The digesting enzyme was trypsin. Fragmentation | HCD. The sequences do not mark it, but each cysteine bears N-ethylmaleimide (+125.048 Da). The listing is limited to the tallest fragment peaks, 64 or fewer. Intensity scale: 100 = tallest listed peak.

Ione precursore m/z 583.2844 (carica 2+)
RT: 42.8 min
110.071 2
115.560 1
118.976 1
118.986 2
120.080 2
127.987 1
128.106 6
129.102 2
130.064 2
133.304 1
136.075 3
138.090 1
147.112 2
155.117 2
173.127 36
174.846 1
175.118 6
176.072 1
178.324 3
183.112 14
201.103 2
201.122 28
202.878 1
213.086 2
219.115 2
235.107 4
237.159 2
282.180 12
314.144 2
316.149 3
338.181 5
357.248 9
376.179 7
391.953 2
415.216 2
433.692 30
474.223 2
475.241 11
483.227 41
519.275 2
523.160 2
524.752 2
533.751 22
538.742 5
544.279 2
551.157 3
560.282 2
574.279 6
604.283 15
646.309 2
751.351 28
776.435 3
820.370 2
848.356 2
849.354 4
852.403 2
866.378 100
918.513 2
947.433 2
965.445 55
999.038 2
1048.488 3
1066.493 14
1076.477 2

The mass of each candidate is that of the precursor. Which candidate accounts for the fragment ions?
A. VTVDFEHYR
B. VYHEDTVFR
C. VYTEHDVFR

Result: A, VTVDFEHYR. b and y ions matched in the spectrum: 14 for A, 3 for B and 3 for C.

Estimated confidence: 99%
Explained peaks:
m/z 175.118: y1 +R
m/z 338.181: y2 +Y
m/z 475.241: y3 +H
m/z 604.283: y4 +E
m/z 751.351: y5 +F
m/z 376.179: y5^2+
m/z 866.378: y6 +D
m/z 433.692: y6^2+
m/z 965.445: y7 +V
m/z 483.227: y7^2+
m/z 1066.493: y8 +T
m/z 533.751: y8^2+
m/z 201.122: b2 +VT
m/z 415.216: b4 +VD
m/z 849.354: y6-17
m/z 947.433: y7-18
m/z 474.223: y7-18^2+
m/z 1048.488: y8-18
m/z 183.112: b2-18
m/z 282.180: b3-18
m/z 544.279: b5-18
m/z 173.127: a2
m/z 574.279: precursor-18^2+
m/z 316.149: int. TVD
m/z 110.071: Imm-H
m/z 120.080: Imm-F
m/z 136.075: Imm-Y